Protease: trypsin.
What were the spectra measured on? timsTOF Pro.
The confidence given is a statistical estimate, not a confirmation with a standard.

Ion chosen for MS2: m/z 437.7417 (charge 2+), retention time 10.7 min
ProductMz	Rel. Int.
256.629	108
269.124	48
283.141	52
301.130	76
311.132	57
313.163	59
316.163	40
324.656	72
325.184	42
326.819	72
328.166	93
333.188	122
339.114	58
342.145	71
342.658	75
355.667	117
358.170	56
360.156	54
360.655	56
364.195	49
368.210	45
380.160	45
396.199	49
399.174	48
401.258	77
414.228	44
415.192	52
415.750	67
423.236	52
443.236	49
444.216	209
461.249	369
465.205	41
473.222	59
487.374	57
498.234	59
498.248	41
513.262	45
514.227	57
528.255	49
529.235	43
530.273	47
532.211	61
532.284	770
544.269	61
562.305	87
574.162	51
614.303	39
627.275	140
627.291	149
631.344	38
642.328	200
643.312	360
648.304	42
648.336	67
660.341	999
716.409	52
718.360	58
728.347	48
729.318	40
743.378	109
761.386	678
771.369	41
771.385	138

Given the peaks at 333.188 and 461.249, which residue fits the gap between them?
A gap of 128.061 fits glutamine (Q), residue mass 128.059.

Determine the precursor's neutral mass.
Take the m/z, subtract 1.00728, multiply what remains by 2, and you get 873.469 Da.

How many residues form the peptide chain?
8 residues in total.

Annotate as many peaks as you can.
316.163 → y3-NH3
325.184 → b3-H2O
333.188 → y3
358.170 → internal AQSA
414.228 → b4
415.192 → internal QAQS
443.236 → y4-H2O
444.216 → y4-NH3
461.249 → y4
532.284 → y5
642.328 → y6-H2O
643.312 → y6-NH3
660.341 → y6
743.378 → y7-H2O
761.386 → y7

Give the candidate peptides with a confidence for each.
LTQAQSAR (confidence 99%)

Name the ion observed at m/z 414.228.
m/z 414.228 is labelled b4, which refers to the first 4 residues (LTQA), charge 1+.

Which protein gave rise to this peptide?
Biosynthetic peptidoglycan transglycosylase (mtgA, B8GYX9), residues 178 to 185.